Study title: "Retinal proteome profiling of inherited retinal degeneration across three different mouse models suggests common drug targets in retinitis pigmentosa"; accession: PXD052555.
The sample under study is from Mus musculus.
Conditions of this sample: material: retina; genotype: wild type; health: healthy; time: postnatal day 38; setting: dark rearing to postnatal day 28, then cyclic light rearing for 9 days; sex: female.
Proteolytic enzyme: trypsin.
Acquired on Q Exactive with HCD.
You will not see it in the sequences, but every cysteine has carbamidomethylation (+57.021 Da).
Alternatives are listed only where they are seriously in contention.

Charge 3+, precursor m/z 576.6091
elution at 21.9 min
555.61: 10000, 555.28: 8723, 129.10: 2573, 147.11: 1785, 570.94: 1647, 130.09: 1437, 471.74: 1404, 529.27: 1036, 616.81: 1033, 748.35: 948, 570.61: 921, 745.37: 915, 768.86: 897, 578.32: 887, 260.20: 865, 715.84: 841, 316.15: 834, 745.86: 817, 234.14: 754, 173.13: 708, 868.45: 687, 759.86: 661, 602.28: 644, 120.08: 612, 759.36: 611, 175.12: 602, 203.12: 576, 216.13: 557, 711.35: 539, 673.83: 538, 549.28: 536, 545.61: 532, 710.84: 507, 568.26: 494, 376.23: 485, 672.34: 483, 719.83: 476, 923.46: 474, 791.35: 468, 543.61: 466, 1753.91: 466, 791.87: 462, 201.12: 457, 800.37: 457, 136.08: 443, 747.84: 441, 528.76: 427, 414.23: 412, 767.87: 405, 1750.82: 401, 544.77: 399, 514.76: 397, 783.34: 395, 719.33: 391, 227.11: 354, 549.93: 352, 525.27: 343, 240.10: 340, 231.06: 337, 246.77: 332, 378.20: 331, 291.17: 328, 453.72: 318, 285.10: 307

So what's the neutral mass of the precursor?
M = (m/z − 1.00728) × 3 = 1726.805 Da.

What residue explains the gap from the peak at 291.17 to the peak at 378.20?
Subtraction gives 87.03, which matches the residue mass of serine (S) (87.03).

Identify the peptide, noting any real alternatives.
SRGVEAARDNM[Oxidation]FSGSK
Certainty: confident

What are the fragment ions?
[(555.61, "prec-64^3 13C"), (555.28, "prec-64^3"), (129.10, "y(1)-18"), (147.11, "y(1)"), (570.94, "prec-17^3"), (130.09, "y(1)-17"), (471.74, "b(9)^2"), (529.27, "b(5)"), (570.61, "prec-18^3"), (234.14, "y(2)"), (602.28, "b(11)^2"), (120.08, "imm. F"), (216.13, "y(2)-18"), (719.83, "b(13)^2 13C"), (791.35, "b(15)^2"), (747.84, "b(14)^2"), (528.76, "b(10)^2"), (414.23, "b(8)^2"), (719.33, "b(13)^2"), (227.11, "b(2)-17"), (525.27, "y(5)"), (378.20, "y(4)"), (291.17, "y(3)")]